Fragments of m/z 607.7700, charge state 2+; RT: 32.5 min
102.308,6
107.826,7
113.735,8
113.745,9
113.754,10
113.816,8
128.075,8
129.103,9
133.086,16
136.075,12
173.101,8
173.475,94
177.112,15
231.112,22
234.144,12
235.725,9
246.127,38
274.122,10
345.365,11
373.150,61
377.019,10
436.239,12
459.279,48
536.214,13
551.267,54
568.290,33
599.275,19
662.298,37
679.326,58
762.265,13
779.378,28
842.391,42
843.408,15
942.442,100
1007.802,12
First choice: [Gln->pyro-Glu]-QFNYQDTTSK
Confidence: high
Elemental formula: C53H75N13O20; Precursor error: +0.3 ppm; Bond coverage: 5 of 9; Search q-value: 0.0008; From protein: But2 family protein But2 (but2, B6JZ24); Observed mass: 1213.525 Da; Order not fixed by the main ion series: Q1-N3, S9-K10
Labelled peaks:
234.14 → y(2)
436.24 → y(4)
551.27 → y(5)
679.33 → y(6)
842.39 → y(7)
373.15 → b(3)
536.21 → b(4)
129.10 → y(1)-H2O
662.30 → y(6)-NH3
762.27 → b(6)-NH3
231.11 → a(2)
136.08 → imm Y

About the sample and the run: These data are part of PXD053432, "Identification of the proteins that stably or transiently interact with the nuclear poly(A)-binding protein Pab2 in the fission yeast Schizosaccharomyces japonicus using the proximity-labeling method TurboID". The sample derives from Schizosaccharomyces japonicus. Recorded for this sample: material: vegetative cells; genotype: parental strain (untagged); treatment: no bait (parental control); extract: streptavidin enrichment of biotinylated proteins. For digestion, trypsin was used. Instrument: Orbitrap Fusion; fragmentation: HCD.